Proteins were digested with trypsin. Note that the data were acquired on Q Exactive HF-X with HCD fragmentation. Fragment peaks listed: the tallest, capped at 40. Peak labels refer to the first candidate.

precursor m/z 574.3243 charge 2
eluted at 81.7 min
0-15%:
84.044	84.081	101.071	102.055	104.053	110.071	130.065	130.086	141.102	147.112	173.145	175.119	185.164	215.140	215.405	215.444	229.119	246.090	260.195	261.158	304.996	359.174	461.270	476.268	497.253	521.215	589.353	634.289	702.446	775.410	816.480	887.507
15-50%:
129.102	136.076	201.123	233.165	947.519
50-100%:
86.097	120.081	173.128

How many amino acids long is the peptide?
The peptide has 10 residues.

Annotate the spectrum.
m/z 84.044: Imm-E-H2O
m/z 84.081: Imm-K-NH3
m/z 86.097: Imm-L/I
m/z 102.055: Imm-E
m/z 104.053: Imm-M
m/z 129.102: y1-H2O
m/z 130.086: y1-NH3
m/z 147.112: y1
m/z 173.128: a2
m/z 201.123: b2
m/z 246.090: int(MN)
m/z 260.195: y2
m/z 359.174: int(MNL)
m/z 476.268: y4
m/z 589.353: y5
m/z 816.480: y7
m/z 947.519: y8

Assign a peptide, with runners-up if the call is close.
TVMNLLSELK
ID confidence: 99%
Lower-ranked matches: none in contention

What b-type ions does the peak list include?
b2.

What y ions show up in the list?
y1, y2, y4, y5, y7 and y8.

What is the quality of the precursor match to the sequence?
By calculation the m/z is 574.3232, which means an error of +1.9 ppm.